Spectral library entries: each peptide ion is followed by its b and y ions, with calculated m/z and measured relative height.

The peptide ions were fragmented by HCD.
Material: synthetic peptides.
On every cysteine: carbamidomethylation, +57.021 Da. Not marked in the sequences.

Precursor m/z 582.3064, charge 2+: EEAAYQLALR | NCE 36
> (175.119) 47 "y1"
> (259.092) 30 "b2"
> (288.203) 15 "y2"
> (330.130) 13 "b3"
> (359.240) 33 "y3"
> (382.227) 2 "y6^2"
> (401.167) 3 "b4"
> (472.324) 52 "y4"
> (600.383) 70 "y5"
> (763.446) 100 "y6"
> (834.483) 51 "y7"
> (905.520) 70 "y8"
> (1034.563) 3 "y9"

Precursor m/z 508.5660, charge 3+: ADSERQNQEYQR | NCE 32
> (175.119) 16 "y1"
> (187.071) 23 "b2"
> (303.178) 9 "y2"
> (401.178) 2 "b7^2"
> (465.207) 2 "b8^2"
> (466.241) 37 "y3"
> (483.225) 2 "y7^2"
> (559.247) 4 "b5"
> (561.276) 11 "y8^2"
> (595.283) 29 "y4"
> (625.797) 9 "y9^2"
> (669.313) 100 "y10^2"
> (687.306) 5 "b6"
> (723.342) 8 "y5"
> (726.827) 35 "y11^2"
> (801.349) 7 "b7"
> (837.385) 4 "y6"
> (965.444) 2 "y7"

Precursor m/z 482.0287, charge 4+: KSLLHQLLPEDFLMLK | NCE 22
> (147.113) 7 "y1"
> (252.664) 7 "y4^2"
> (260.197) 8 "y2"
> (326.199) 15 "y5^2"
> (354.214) 3 "b6^2"
> (383.712) 4 "y6^2"
> (387.233) 1 "b10^3"
> (391.237) 41 "y3"
> (410.756) 24 "b7^2"
> (425.575) 3 "b11^3"
> (467.298) 100 "b8^2"
> (496.760) 10 "y8^2"
> (504.321) 49 "y4"
> (515.824) 21 "b9^2"
> (580.345) 19 "b10^2"
> (637.859) 81 "b11^2"
> (651.390) 23 "y5"
> (711.393) 31 "b12^2"
> (766.417) 33 "y6"
> (767.935) 6 "b13^2"
> (820.504) 4 "b7"
> (895.459) 4 "y7"
> (933.588) 16 "b8"
> (992.512) 3 "y8"

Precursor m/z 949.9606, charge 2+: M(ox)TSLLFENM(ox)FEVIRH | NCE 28
> (156.077) 42 "y1"
> (249.090) 87 "b2"
> (312.178) 62 "y2"
> (336.122) 24 "b3"
> (425.262) 30 "y3"
> (449.206) 45 "b4"
> (524.330) 31 "y4"
> (562.291) 29 "b5"
> (595.785) 2 "y9^2"
> (653.373) 19 "y5"
> (669.319) 11 "y10^2"
> (709.359) 8 "b6"
> (725.861) 14 "y11^2"
> (782.403) 10 "y12^2"
> (800.441) 20 "y6"
> (825.919) 24 "y13^2"
> (838.401) 8 "b7"
> (872.426) 10 "b14^2"
> (876.443) 4 "y14^2"
> (947.477) 14 "y7"
> (952.444) 3 "b8"
> (1061.520) 41 "y8"
> (1099.480) 4 "b9"
> (1190.562) 54 "y9"
> (1246.548) 2 "b10"
> (1337.631) 100 "y10"
> (1375.591) 4 "b11"
> (1450.715) 44 "y11"
> (1474.659) 3 "b12"
> (1563.799) 13 "y12"
> (1587.743) 5 "b13"
> (1650.831) 8 "y13"
> (1743.844) 6 "b14"

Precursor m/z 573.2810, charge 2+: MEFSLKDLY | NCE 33
> (182.081) 80 "y1"
> (261.090) 100 "b2"
> (408.159) 10 "b3"
> (495.191) 8 "b4"
> (538.287) 39 "y4"
> (651.371) 20 "y5"
> (738.403) 30 "y6"
> (851.397) 29 "b7"
> (885.472) 49 "y7"
> (964.481) 30 "b8"
> (1014.514) 13 "y8"

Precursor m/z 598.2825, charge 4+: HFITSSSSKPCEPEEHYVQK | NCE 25
> (285.135) 50 "b2"
> (402.206) 25 "y6^2"
> (515.254) 75 "y8^2"
> (681.311) 50 "b12^2"
> (702.665) 50 "y18^3"
> (708.317) 100 "y11^2"
> (748.672) 25 "b19^3"
> (751.688) 25 "y19^3"
> (794.359) 25 "b14^2"

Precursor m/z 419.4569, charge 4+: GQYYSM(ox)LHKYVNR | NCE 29
> (175.119) 18 "y1"
> (186.087) 31 "b2"
> (289.162) 12 "y2"
> (340.198) 7 "y5^2"
> (349.151) 2 "b3"
> (359.527) 1 "y8^3"
> (388.230) 11 "y3"
> (388.538) 14 "y9^3"
> (408.727) 22 "y6^2"
> (442.892) 26 "y10^3"
> (465.269) 12 "y7^2"
> (497.247) 9 "y11^3"
> (538.787) 13 "y8^2"
> (551.294) 26 "y4"
> (582.303) 100 "y9^2"
> (663.835) 42 "y10^2"
> (679.389) 12 "y5"
> (816.448) 6 "y6"
> (929.532) 2 "y7"

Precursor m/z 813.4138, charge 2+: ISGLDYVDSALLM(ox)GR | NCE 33
> (175.119) 5 "y1"
> (201.123) 23 "b2"
> (232.140) 16 "y2"
> (258.145) 39 "b3"
> (371.229) 6 "b4"
> (379.176) 16 "y3"
> (486.256) 16 "b5"
> (492.260) 19 "y4"
> (605.344) 18 "y5"
> (649.319) 7 "b6"
> (676.381) 17 "y6"
> (748.388) 4 "b7"
> (763.413) 44 "y7"
> (863.415) 3 "b8"
> (878.440) 100 "y8"
> (977.508) 61 "y9"
> (1021.484) 1 "b10"
> (1140.572) 34 "y10"
> (1255.599) 41 "y11"
> (1368.683) 3 "y12"
> (1425.704) 6 "y13"
> (1512.736) 4 "y14"

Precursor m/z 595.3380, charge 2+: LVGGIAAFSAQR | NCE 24
> (175.119) 1 "y1"
> (213.160) 44 "b2"
> (270.181) 6 "b3"
> (303.178) 2 "y2"
> (327.203) 16 "b4"
> (374.215) 3 "y3"
> (432.240) 1 "y8^2"
> (440.287) 13 "b5"
> (461.247) 10 "y4"
> (489.262) 9 "y10^2"
> (511.324) 7 "b6"
> (538.796) 8 "y11^2"
> (582.361) 3 "b7"
> (608.315) 20 "y5"
> (679.352) 29 "y6"
> (729.429) 2 "b8"
> (750.389) 61 "y7"
> (863.473) 8 "y8"
> (920.495) 7 "y9"
> (977.516) 100 "y10"
> (1076.585) 3 "y11"

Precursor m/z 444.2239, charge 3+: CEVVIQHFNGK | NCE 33
> (147.113) 66 "y1"
> (204.134) 36 "y2"
> (233.126) 5 "y4^2"
> (290.081) 65 "b2"
> (301.656) 27 "y5^2"
> (318.177) 34 "y3"
> (365.685) 12 "y6^2"
> (389.149) 51 "b3"
> (422.227) 55 "y7^2"
> (465.246) 68 "y4"
> (471.761) 39 "y8^2"
> (488.217) 26 "b4"
> (521.296) 23 "y9^2"
> (601.301) 8 "b5"
> (602.305) 100 "y5"
> (730.363) 43 "y6"
> (843.447) 56 "y7"
> (942.516) 15 "y8"